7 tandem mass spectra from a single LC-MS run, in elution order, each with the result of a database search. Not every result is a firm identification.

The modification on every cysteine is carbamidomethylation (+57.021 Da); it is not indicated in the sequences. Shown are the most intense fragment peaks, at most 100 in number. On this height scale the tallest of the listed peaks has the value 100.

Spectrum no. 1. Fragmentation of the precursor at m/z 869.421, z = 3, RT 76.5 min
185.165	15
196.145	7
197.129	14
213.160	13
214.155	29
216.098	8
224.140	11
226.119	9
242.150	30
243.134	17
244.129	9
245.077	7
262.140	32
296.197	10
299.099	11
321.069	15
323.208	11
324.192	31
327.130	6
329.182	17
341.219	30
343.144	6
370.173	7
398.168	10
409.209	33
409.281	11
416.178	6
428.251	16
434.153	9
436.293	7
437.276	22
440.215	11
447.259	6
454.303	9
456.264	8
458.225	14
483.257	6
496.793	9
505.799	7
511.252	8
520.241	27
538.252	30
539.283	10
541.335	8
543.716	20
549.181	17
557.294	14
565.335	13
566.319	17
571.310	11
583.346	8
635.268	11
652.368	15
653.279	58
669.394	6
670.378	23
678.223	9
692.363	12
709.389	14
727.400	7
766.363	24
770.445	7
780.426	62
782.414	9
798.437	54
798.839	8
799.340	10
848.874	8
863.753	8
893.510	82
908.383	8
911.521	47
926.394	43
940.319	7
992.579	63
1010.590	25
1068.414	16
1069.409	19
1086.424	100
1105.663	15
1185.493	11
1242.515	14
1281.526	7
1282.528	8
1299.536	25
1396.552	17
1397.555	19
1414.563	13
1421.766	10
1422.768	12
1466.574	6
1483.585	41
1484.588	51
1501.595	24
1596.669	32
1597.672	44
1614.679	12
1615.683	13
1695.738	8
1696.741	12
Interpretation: QLVLESGALVLS[-18.0106]DGGVCCIDEFDK (confidence 0.60); or QLVLESGALVLSD[-18.0106]GGVCCIDEFDK (confidence 0.30)
Matched peaks, assuming the first: 185.165 [internal-LV-CO] | 213.160 [internal-LV] | 214.155 [a2] | 216.098 [internal-SGA] | 224.140 [b2-H2O] | 242.150 [b2] | 243.134 [internal-LE] | 244.129 [y2-H2O] | 245.077 [internal-DE] | 262.140 [y2] | 299.099 [internal-S[-18.0106]DGG] | 321.069 [internal-CC] | 323.208 [b3-H2O] | 324.192 [b3-NH3] | 329.182 [internal-SGAL] | 341.219 [b3] | 409.209 [y3] | 434.153 [internal-CCI] | 436.293 [b4-H2O] | 437.276 [b4-NH3] | 454.303 [b4] | 520.241 [y4-H2O] | 538.252 [y4] | 543.716 [y8++] | 549.181 [internal-CCID] | 565.335 [b5-H2O] | 566.319 [b5-NH3] | 583.346 [b5] | 635.268 [y5-H2O] | 652.368 [b6-H2O] | 653.279 [y5] | 670.378 [b6] | 709.389 [b7-H2O] | 727.400 [b7] | 766.363 [y6] | 770.445 [a8] | 780.426 [b8-H2O] | 798.437 [b8] | 798.839 [y14++] | 799.340 [y14++ isotope] | 863.753 [precursor-NH3+++] | 893.510 [b9-H2O] | 908.383 [y7-H2O] | 911.521 [b9] | 926.394 [y7] | 992.579 [b10-H2O] | 1010.590 [b10] | 1068.414 [y8-H2O] | 1069.409 [y8-H2O isotope] | 1086.424 [y8] | 1105.663 [b11-H2O] | 1185.493 [y9] | 1242.515 [y10] | 1281.526 [y11-H2O] | 1282.528 [y11-H2O isotope] | 1299.536 [y11] | 1396.552 [y12-H2O] | 1397.555 [y12-H2O isotope] | 1414.563 [y12] | 1421.766 [b15] | 1422.768 [b15 isotope] | 1483.585 [y13] | 1484.588 [y13 isotope] | 1596.669 [y14] | 1597.672 [y14 isotope] | 1695.738 [y15] | 1696.741 [y15 isotope]

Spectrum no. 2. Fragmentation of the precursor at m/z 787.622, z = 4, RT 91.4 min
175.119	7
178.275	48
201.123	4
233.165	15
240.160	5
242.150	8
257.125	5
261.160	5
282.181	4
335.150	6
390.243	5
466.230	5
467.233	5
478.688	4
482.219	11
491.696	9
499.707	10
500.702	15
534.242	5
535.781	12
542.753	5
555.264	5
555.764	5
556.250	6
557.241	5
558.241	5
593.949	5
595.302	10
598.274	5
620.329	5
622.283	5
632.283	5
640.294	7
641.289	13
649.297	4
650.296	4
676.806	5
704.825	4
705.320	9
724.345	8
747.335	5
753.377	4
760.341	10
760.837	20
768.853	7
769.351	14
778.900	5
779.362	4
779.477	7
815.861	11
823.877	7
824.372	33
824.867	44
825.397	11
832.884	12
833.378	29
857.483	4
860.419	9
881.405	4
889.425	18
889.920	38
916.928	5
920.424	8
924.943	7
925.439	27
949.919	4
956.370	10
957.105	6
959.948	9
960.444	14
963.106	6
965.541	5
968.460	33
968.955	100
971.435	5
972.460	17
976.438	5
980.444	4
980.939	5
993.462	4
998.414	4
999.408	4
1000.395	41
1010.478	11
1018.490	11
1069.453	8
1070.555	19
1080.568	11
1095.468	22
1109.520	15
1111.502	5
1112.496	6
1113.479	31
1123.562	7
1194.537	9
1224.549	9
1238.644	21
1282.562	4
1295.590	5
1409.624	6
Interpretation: FLQGTQADDLVSAIQQNANHFTELFCR, carrying an aluminium ion in place of three protons (+23.958 Da) at an undetermined site (confidence 0.90)
Matched peaks: 175.119 [y1] | 233.165 [a2] | 261.160 [b2] | 335.150 [y2] | 482.219 [y3] | 555.264 [y8++] | 555.764 [y8++ isotope] | 595.302 [y4] | 704.825 [y11++] | 724.345 [y5] | 760.341 [y12-NH3++] | 768.853 [y12++] | 823.877 [y13-H2O++] | 824.372 [y13-NH3++] | 824.867 [y13-NH3++ isotope] | 825.397 [y6] | 832.884 [y13++] | 889.425 [y14++] | 920.424 [y24+++] | 924.943 [y15++] | 959.948 [y16-NH3++] | 960.444 [y16-NH3++ isotope] | 963.106 [y25+++] | 968.460 [y16++] | 972.460 [y7] | 1000.395 [b9] | 1095.468 [b10-H2O] | 1109.520 [y8] | 1113.479 [b10] | 1194.537 [b11-H2O] | 1282.562 [b12-NH3]

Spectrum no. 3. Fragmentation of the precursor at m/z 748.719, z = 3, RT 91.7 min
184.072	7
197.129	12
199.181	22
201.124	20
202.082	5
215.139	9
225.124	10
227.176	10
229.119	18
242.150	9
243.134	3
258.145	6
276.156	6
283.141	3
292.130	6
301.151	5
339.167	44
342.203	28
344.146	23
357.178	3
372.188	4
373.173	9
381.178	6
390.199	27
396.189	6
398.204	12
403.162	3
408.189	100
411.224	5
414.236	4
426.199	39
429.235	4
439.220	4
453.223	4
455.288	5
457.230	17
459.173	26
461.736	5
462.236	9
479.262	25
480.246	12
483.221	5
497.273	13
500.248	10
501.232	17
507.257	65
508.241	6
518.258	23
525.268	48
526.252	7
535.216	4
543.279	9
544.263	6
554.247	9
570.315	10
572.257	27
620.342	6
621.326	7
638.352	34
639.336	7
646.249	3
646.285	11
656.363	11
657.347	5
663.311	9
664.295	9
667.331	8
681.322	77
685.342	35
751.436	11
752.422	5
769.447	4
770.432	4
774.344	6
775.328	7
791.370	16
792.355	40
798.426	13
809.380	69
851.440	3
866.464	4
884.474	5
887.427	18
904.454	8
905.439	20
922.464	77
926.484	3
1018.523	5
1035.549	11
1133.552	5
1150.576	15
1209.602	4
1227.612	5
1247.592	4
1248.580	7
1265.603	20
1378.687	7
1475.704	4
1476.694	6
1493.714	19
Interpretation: ELNS[-18.0106]VIIDLDDILQYQNEK (confidence 0.65); or ELNSVIID[-18.0106]LDDILQYQNEK (confidence 0.20); or none of these (confidence 0.15)
Matched peaks, assuming the first: 184.072 [internal-NS[-18.0106]] | 199.181 [internal-II-CO] | 201.124 [internal-ID-CO] | 215.139 [a2] | 225.124 [b2-H2O] | 227.176 [internal-II] | 229.119 [internal-ID] | 242.150 [internal-LQ] | 243.134 [b2] | 258.145 [y2-H2O] | 276.156 [y2] | 283.141 [internal-NS[-18.0106]V] | 292.130 [internal-QY] | 339.167 [b3-H2O] | 342.203 [internal-IID] | 344.146 [internal-DLD] | 357.178 [b3] | 372.188 [y3-H2O] | 373.173 [y3-NH3] | 390.199 [y3] | 396.189 [y6-H2O++] | 398.204 [a4] | 408.189 [b4-H2O] | 426.199 [b4] | 453.223 [y7-NH3++] | 455.288 [internal-IIDL] | 457.230 [internal-IDLD] | 459.173 [internal-DLDD] | 461.736 [y7++] | 497.273 [a5] | 500.248 [y4-H2O] | 501.232 [y4-NH3] | 507.257 [b5-H2O] | 508.241 [b5-NH3] | 518.258 [y4] | 525.268 [b5] | 535.216 [internal-YQNE] | 620.342 [b6-H2O] | 621.326 [b6-NH3] | 638.352 [b6] | 663.311 [y5-H2O] | 664.295 [y5-NH3] | 681.322 [y5] | 751.436 [b7] | 791.370 [y6-H2O] | 792.355 [y6-NH3] | 809.380 [y6] | 851.440 [y14-H2O++] | 866.464 [b8] | 904.454 [y7-H2O] | 905.439 [y7-NH3] | 922.464 [y7] | 1018.523 [y8-NH3] | 1035.549 [y8] | 1133.552 [y9-NH3] | 1150.576 [y9] | 1209.602 [b11] | 1247.592 [y10-H2O] | 1248.580 [y10-NH3] | 1265.603 [y10] | 1378.687 [y11] | 1475.704 [y12-H2O] | 1476.694 [y12-NH3] | 1493.714 [y12]

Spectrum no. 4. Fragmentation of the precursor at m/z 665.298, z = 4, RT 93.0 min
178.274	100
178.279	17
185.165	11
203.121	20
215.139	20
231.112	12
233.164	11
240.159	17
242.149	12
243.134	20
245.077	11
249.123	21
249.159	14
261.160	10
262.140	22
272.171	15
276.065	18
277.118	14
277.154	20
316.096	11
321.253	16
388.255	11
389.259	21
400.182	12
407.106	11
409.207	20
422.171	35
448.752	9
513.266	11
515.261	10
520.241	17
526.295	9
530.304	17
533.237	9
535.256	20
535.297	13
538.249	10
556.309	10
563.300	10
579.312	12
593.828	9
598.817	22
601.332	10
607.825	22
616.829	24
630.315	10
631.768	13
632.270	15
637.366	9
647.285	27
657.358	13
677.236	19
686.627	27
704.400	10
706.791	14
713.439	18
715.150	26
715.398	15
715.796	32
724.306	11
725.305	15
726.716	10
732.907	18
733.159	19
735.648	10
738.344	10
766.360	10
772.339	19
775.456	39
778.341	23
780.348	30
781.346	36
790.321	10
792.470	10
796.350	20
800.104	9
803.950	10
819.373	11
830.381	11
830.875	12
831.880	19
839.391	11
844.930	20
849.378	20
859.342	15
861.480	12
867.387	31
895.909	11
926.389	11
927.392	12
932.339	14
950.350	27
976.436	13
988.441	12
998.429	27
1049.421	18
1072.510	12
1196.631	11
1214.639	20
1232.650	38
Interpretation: EFYLEGGAMVLADGGVVCIDEFDK + an aluminium ion in place of three protons (+23.958 Da) (site open) (confidence 0.90)
Matched peaks: 249.123 [a2] | 262.140 [y2] | 277.118 [b2] | 409.207 [y3] | 422.171 [b3-H2O] | 520.241 [y4-H2O] | 535.256 [b4-H2O] | 538.249 [y4] | 631.768 [y11++] | 632.270 [y11++ isotope] | 677.236 [y5] | 715.796 [y13-H2O++] | 772.339 [y14-H2O++] | 778.341 [b7-H2O] | 781.346 [y14++] | 790.321 [y6] | 796.350 [b7] | 830.875 [y15++] | 839.391 [a8] | 849.378 [b8-H2O] | 867.387 [b8] | 932.339 [y7-H2O] | 950.350 [y7] | 998.429 [b9] | 1049.421 [y8]

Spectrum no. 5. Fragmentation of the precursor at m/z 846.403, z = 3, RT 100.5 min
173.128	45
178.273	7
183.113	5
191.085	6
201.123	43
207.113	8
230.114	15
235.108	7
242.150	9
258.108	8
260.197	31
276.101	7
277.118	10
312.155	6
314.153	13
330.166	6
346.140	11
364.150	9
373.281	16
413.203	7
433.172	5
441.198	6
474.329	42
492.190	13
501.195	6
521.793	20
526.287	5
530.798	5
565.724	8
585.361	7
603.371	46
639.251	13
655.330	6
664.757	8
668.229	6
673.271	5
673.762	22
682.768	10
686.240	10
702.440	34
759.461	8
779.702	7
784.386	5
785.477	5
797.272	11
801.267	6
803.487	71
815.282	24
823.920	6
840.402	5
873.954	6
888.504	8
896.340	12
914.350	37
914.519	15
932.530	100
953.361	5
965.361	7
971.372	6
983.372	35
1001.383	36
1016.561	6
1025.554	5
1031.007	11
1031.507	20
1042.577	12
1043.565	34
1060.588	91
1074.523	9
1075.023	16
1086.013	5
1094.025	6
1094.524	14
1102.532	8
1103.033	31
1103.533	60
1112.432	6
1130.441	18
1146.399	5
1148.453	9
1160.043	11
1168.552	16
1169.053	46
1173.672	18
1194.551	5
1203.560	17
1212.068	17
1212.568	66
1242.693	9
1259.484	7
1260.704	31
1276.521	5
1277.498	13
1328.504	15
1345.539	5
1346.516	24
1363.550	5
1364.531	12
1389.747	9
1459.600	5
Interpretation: ISMGSGEEVSFESLQETVETLLK plus an aluminium ion in place of three protons (+23.958 Da), site not determined (confidence 0.90)
Matched peaks: 173.128 [a2] | 183.113 [b2-H2O] | 201.123 [b2] | 207.113 [internal-SF-CO] | 230.114 [internal-QE-CO] | 235.108 [internal-SF] | 242.150 [internal-LQ] | 258.108 [internal-QE] | 260.197 [y2] | 276.101 [internal-SMG] | 277.118 [internal-FE] | 312.155 [internal-ESL-H2O] | 314.153 [b3-H2O] | 330.166 [internal-ESL] | 346.140 [internal-SFE-H2O] | 364.150 [internal-SFE] | 373.281 [y3] | 474.329 [y4] | 521.793 [y9-H2O++] | 530.798 [y9++] | 585.361 [y5-H2O] | 603.371 [y5] | 702.440 [y6] | 785.477 [y7-H2O] | 797.272 [b8-H2O] | 803.487 [y7] | 815.282 [b8] | 840.402 [precursor-H2O+++] | 896.340 [b9-H2O] | 914.350 [b9] | 914.519 [y8-H2O] | 932.530 [y8] | 983.372 [b10-H2O] | 1001.383 [b10] | 1042.577 [y9-H2O] | 1043.565 [y9-NH3] | 1060.588 [y9] | 1094.524 [y20-H2O++] | 1130.441 [b11-H2O] | 1148.453 [b11] | 1160.043 [y21-H2O++] | 1173.672 [y10] | 1203.560 [y22-H2O++] | 1212.568 [y22++] | 1242.693 [y11-H2O] | 1259.484 [b12-H2O] | 1260.704 [y11] | 1277.498 [b12] | 1346.516 [b13-H2O] | 1364.531 [b13] | 1389.747 [y12] | 1459.600 [b14-H2O]

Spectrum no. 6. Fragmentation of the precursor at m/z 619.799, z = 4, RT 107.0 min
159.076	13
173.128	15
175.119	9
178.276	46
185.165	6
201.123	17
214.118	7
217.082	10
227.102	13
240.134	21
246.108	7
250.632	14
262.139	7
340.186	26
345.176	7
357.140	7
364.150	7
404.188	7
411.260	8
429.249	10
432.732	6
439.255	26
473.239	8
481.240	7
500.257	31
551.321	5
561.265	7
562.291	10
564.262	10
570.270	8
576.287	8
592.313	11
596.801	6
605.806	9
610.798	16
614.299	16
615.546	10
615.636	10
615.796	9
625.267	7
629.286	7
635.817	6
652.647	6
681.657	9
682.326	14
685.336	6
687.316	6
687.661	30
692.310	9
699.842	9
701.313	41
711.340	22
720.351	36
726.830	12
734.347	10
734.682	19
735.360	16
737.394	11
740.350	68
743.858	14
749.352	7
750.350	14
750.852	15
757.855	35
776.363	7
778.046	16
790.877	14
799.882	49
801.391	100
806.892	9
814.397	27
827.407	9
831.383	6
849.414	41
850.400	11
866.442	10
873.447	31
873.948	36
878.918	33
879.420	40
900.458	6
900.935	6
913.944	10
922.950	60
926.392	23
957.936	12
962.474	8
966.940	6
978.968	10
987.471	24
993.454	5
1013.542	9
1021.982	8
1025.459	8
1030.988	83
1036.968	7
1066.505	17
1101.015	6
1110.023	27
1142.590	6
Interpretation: no reliable match

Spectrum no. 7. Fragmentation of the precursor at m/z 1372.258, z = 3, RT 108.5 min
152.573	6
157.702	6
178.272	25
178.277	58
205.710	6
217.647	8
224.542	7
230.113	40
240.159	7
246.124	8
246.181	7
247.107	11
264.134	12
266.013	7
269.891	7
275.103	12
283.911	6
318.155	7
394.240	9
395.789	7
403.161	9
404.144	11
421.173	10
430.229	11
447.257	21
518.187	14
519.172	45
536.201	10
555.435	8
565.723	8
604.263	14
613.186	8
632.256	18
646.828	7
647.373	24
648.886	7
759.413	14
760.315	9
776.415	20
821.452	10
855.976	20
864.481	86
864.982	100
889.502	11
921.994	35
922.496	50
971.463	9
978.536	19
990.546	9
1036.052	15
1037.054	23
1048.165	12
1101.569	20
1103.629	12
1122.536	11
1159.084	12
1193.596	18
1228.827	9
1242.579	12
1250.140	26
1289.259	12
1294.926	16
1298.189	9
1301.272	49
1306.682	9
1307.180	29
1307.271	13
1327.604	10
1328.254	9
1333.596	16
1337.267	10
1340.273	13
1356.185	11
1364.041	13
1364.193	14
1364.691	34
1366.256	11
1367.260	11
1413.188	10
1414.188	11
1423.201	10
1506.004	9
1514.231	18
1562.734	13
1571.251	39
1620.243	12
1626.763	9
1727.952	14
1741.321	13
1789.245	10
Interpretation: QYEDLEN[+0.9840]S[+79.9663]DDDLLS[+79.9663]DMDIDPLREELTLESLSNVK (confidence 0.55); or QYEDLENS[+79.9663]DDDLLS[+79.9663]DMDIDPLREELTLESLSNVK selected as M+1 (confidence 0.35)
Matched peaks, assuming the first: 246.181 [y2] | 264.134 [a2] | 275.103 [b2-NH3] | 403.161 [b3-H2O] | 404.144 [b3-NH3] | 421.173 [b3] | 430.229 [y4-NH3] | 447.257 [y4] | 518.187 [b4-H2O] | 519.172 [b4-NH3] | 536.201 [b4] | 632.256 [b5-NH3] | 647.373 [y6] | 759.413 [y13++] | 760.315 [b6-H2O] | 776.415 [y7] | 855.976 [y15-NH3++] | 864.481 [y15++] | 864.982 [y15++ isotope] | 889.502 [y8] | 921.994 [y16++] | 922.496 [y16++ isotope] | 978.536 [y17++] | 990.546 [y9] | 1036.052 [y18++] | 1101.569 [y19++] | 1103.629 [y10] | 1159.084 [y20++] | 1193.596 [y21-H3PO4++] | 1242.579 [y21++] | 1250.140 [y22-H3PO4++] | 1306.682 [y23-H3PO4++] | 1364.193 [y24-H3PO4++] | 1364.691 [y24-H3PO4++ isotope] | 1366.256 [precursor-H2O+++] | 1413.188 [y24++] | 1620.243 [y28-H3PO4++] | 1727.952 [y15]

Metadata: Sample source (organism): Saccharomyces cerevisiae. Crosslinking mass spectrometry was used to check the 3D organisation of the phosphorylated MCM2-7 double hexamer bound to Sld3-Sld7, especially the flexible Sld3/7 regions, in support of cryo-EM models. A single BS3-crosslinked preparation was digested and fractionated by size exclusion chromatography, and each fraction was analysed by LC-MS/MS, with some fractions injected twice. Proteolysis was carried out with trypsin. MS/MS acquired on Orbitrap Fusion Lumos.